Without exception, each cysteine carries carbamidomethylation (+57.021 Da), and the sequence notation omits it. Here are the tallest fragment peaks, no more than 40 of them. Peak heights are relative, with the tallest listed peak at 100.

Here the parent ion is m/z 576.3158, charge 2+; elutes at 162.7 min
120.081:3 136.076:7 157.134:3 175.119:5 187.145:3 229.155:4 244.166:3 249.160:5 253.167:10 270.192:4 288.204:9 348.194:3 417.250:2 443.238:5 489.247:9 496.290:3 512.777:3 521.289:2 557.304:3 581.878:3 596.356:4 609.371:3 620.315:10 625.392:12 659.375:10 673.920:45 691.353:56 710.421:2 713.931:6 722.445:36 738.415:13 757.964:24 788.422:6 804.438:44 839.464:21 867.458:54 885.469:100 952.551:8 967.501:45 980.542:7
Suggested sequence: ALYLANW[Dioxidation]IR
Est. probability: 90%
Calculated mass: 1150.6135 Da; Bonds covered: 6 of 8; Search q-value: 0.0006; Species: Homo sapiens
Ions assigned:
  691.353 y5
  967.501 y7
  804.438 y6
  620.315 y4
  489.247 y3-NH3
  288.204 y2
  136.076 imm. Y
  175.119 y1
  270.192 y2-H2O
  157.134 a2
  348.194 b3

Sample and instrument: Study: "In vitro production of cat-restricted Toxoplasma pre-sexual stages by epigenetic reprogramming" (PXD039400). The study's record names Homo sapiens and Toxoplasma gondii RH. Sample conditions: strain: RH AP2XII-1 mAID / AP2XI-2 mAID; material: infected human foreskin fibroblast cells; genotype: AP2XII-1 and AP2XI-2 conditional double knockdown (auxin-inducible degron); treatment: indole-3-acetic acid (AP2 depletion); time: 48 h; medium: DMEM with 10% fetal bovine serum. Proteins were subjected to digestion with trypsin. Acquisition was done on Q Exactive HF.